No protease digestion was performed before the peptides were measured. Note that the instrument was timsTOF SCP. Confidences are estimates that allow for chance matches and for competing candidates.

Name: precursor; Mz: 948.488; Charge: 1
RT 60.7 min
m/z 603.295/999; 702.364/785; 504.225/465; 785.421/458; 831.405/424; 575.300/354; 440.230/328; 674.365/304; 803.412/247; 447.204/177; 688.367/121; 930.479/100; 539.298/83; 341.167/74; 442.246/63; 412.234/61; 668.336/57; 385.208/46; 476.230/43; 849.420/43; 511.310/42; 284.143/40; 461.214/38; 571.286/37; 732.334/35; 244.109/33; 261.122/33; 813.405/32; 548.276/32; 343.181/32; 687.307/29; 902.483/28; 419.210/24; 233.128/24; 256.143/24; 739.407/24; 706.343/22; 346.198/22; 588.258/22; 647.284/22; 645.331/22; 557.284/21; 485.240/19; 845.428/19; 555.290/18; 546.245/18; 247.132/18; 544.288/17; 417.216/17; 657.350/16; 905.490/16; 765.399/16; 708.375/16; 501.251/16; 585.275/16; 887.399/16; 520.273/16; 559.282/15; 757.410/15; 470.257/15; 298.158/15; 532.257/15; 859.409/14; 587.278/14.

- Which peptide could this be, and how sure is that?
  YPWGVVEV (confidence 99%)

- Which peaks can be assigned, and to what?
  233.128 (a(2)); 244.109 (internal WG); 247.132 (y(2)); 256.143 (internal PW-CO); 261.122 (b(2)); 284.143 (internal PW); 341.167 (internal PWG); 343.181 (internal WGV); 346.198 (y(3)); 385.208 (internal GVVE); 419.210 (a(3)); 440.230 (internal PWGV); 442.246 (internal WGVV); 447.204 (b(3)); 476.230 (a(4)); 504.225 (b(4)); 539.298 (internal PWGVV); 575.300 (a(5)); 603.295 (b(5)); 668.336 (internal PWGVVE); 674.365 (a(6)); 688.367 (y(6)); 702.364 (b(6)); 785.421 (y(7)); 803.412 (a(7)); 831.405 (b(7)); 930.479 (precursor-H2O)

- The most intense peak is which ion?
  The annotation at m/z 603.295 is b(5), which stands for the first 5 residues (YPWGV), charge 1+.